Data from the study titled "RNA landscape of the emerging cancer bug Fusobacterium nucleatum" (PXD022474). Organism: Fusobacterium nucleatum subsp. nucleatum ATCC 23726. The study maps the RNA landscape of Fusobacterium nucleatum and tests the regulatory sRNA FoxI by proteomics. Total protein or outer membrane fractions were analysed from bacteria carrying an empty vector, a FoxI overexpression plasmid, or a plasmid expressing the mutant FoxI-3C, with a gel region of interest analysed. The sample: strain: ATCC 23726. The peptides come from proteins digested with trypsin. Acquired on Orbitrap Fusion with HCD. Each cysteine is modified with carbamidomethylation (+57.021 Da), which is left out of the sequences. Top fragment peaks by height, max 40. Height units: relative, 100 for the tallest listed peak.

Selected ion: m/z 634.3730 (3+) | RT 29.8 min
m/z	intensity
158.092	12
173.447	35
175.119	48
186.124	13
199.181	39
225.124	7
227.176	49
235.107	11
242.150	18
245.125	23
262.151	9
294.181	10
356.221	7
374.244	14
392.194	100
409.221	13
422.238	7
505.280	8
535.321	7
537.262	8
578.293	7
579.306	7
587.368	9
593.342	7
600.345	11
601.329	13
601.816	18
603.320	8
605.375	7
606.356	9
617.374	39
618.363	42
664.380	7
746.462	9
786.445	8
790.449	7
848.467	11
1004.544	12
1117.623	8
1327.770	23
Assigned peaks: 225.124 [b2-NH3]; 242.150 [b2]; 294.181 [y2]; 422.238 [y3]; 535.321 [y4]; 606.356 [y5]; 664.380 [y11 2+]; 848.467 [y7]; 1004.544 [y8]; 1117.623 [y9]; 1327.770 [y11]
Candidates:
  IQFGKPIIK[+27.9949]NQALQFK | highly likely
PTMs: formylation on K9 | Formula: C90H145N23O22 | Mass error: +2.0 ppm | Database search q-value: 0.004 | Species: Fusobacterium nucleatum | Observed mass: 1900.097 Da | Order not shown by the fragments: I1-Q2, F3-K5, P6-I7, N10-Q11, F15-K16